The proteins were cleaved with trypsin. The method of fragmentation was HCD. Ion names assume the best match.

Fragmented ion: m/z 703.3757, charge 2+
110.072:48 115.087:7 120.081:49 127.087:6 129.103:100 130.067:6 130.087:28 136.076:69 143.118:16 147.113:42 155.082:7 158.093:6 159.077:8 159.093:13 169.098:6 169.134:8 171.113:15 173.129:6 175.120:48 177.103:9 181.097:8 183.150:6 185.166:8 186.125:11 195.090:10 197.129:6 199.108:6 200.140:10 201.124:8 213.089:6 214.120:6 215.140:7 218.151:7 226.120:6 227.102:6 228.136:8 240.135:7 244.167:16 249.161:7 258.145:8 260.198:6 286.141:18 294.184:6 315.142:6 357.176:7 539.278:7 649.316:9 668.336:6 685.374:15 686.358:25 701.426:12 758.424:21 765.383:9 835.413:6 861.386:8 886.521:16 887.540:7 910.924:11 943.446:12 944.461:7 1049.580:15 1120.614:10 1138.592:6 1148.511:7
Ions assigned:
- y1, 175.120
- y6, 758.424
- y7, 886.521
- y8, 1049.580
- y9, 1120.614
- b3, 286.141
- b4, 357.176
- y1-17, 158.093
- a2, 159.077
- a3, 258.145
- immonium Y, 136.076
Hits:
  ADVAYKNEINLR 80%
Observed mass: 1404.737 Da